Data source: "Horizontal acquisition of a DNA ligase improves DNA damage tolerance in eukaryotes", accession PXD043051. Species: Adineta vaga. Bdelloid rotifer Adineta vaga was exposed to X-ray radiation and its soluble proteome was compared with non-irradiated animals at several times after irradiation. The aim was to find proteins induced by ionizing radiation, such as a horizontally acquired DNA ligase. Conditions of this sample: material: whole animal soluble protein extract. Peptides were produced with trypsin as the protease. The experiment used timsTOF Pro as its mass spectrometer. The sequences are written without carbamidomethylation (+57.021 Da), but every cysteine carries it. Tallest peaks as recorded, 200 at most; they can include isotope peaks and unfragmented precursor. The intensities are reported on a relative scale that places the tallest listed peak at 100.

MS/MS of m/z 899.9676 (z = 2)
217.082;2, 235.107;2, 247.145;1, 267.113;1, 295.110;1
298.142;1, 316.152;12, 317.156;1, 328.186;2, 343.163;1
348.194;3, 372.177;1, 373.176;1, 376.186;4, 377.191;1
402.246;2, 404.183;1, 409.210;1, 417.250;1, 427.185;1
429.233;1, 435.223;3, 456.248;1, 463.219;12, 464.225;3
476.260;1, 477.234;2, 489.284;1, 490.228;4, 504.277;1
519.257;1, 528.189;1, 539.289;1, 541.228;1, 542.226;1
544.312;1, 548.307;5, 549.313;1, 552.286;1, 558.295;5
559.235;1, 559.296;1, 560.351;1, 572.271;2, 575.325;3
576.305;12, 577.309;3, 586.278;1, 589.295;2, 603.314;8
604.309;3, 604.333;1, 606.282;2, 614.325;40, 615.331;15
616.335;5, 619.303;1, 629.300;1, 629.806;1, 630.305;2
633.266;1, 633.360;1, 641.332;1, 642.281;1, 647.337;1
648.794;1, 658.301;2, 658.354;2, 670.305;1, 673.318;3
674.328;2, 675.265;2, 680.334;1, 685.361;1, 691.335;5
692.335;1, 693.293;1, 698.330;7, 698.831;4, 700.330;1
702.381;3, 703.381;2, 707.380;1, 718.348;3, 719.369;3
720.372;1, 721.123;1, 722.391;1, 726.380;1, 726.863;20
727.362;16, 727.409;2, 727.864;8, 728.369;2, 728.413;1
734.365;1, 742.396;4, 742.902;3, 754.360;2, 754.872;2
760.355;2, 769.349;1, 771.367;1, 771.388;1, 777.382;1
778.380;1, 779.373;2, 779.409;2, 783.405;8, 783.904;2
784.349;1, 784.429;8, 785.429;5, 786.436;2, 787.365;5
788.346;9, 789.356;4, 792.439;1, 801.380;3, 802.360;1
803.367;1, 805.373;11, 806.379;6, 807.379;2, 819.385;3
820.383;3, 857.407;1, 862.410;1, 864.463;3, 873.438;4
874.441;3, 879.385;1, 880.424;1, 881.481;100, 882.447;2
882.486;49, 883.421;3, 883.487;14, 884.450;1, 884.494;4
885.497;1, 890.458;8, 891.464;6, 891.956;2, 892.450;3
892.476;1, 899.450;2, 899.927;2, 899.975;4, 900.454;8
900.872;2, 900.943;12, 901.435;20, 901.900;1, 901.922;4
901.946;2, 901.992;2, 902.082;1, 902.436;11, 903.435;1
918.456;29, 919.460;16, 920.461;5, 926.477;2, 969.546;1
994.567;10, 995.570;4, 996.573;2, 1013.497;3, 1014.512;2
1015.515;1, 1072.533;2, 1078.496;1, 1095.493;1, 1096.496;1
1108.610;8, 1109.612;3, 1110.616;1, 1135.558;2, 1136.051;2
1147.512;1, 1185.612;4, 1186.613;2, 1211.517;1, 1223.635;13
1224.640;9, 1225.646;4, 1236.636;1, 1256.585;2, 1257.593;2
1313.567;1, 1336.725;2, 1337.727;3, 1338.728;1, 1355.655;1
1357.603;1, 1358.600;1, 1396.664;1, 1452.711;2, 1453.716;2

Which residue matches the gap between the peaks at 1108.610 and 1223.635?
They sit 115.025 apart, and that matches aspartate (D) (residue mass 115.027).

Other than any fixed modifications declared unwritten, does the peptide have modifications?
Modifications to report: none.

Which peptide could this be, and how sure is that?
SEVFIDNLPGLPDNIR
Assignment confidence: 0.99

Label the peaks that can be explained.
217.082 [b2] | 247.145 [internal VF] | 298.142 [b3-H2O] | 316.152 [b3] | 317.156 [b3 iso1] | 343.163 [internal IDN] | 376.186 [internal EVF] | 377.191 [internal EVF iso1] | 402.246 [y3] | 435.223 [a4] | 456.248 [internal IDNL] | 463.219 [b4] | 464.225 [b4 iso1] | 490.228 [internal FIDN] | 548.307 [a5] | 549.313 [a5 iso1] | 558.295 [b5-H2O] | 559.296 [b5-H2O iso1] | 576.305 [b5] | 577.309 [b5 iso1] | 603.314 [y11-H2O++] | 614.325 [y5] | 615.331 [y5 iso1] | 616.335 [y5 iso2] | 673.318 [b6-H2O] | 674.328 [b6-H2O iso1] | 691.335 [b6] | 692.335 [b6 iso1] | 727.409 [y6] | 728.413 [y6 iso1] | 742.396 [y13++] | 742.902 [y13++ iso1] | 777.382 [a7] | 784.429 [y7] | 785.429 [y7 iso1] | 786.436 [y7 iso2] | 787.365 [b7-H2O] | 788.346 [b7-NH3] | 789.356 [b7-NH3 iso1] | 805.373 [b7] | 806.379 [b7 iso1] | 807.379 [b7 iso2] | 864.463 [y8-NH3] | 881.481 [y8] | 882.486 [y8 iso1] | 883.487 [y8 iso2] | 884.494 [y8 iso3] | 890.458 [a8] | 891.464 [a8 iso1] | 899.975 [precursor++] | 918.456 [b8] | 919.460 [b8 iso1] | 920.461 [b8 iso2] | 994.567 [y9] | 995.570 [y9 iso1] | 996.573 [y9 iso2] | 1072.533 [b10] | 1108.610 [y10] | 1109.612 [y10 iso1] | 1110.616 [y10 iso2] | 1185.612 [b11] | 1186.613 [b11 iso1] | 1223.635 [y11] | 1224.640 [y11 iso1] | 1225.646 [y11 iso2] | 1336.725 [y12] | 1337.727 [y12 iso1] | 1338.728 [y12 iso2]
Probably co-isolated: AYLPVNESFGFTADLR, charge 2, m/z 900.44; its peaks: 235.107 [b2] | 348.194 [b3] | 544.312 [b5] | 658.354 [b6] | 779.409 [y7] | 926.477 [y8] | 1256.585 [y11] | 1355.655 [y12] | 1452.711 [y13]